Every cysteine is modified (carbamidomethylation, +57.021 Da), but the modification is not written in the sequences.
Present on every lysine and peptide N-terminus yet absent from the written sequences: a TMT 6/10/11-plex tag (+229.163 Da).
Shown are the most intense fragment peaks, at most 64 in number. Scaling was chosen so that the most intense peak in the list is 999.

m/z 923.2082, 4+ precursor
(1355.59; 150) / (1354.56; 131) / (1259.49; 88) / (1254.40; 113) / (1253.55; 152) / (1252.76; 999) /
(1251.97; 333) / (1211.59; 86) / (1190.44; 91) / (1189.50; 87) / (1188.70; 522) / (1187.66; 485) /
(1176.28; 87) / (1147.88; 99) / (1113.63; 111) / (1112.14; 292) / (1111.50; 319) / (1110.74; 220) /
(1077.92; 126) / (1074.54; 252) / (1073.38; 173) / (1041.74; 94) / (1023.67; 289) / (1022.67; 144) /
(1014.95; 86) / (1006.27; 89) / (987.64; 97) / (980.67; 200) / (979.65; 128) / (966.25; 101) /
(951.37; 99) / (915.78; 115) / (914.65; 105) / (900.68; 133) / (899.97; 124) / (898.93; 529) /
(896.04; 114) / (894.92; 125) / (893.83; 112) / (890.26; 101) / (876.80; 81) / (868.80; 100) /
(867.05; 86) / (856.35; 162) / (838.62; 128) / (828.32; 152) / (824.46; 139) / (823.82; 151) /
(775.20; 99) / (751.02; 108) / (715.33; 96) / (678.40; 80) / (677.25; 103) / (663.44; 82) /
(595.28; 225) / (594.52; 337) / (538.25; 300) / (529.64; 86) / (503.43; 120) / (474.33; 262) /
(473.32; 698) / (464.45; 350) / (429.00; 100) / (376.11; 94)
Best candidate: TPDSLIAFIPGQPS[Phospho]PIPEVSEESEEEEPK
How sure: very low, 35%
Competing matches: TPDSLIAFIPGQPSPIPEVSEES[Phospho]EEEEPK [very low, 15%]; TPDSLIAFIPGQPSPIPEVS[Phospho]EESEEEEPK [very low, 5%]
Localization is not certain.
Measured neutral mass: 3688.804 Da
Annotated peaks (best match): y1 at 376.11, b7++ at 464.45, y2 at 473.32, y2 isotope at 474.33, b9++ at 594.52, b6 at 856.35, b15-H3PO4++ at 867.05, prec-H3PO4++++ at 898.93, b8 at 1074.54, b9 at 1187.66, y20++ at 1251.97

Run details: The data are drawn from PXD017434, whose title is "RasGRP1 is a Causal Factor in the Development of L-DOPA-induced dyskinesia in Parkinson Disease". Species of origin: Mus musculus. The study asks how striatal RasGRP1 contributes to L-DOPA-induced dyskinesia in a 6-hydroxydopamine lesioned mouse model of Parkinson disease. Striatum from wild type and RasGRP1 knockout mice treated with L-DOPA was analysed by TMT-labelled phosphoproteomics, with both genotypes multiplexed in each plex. Experimental condition: material: striatum; treatment: L-DOPA; extract: phosphopeptide enrichment (Fe-NTA). The digestion used trypsin. Measured on Orbitrap Fusion (CID). Fragment masses are of low resolution, good to about 0.5 m/z.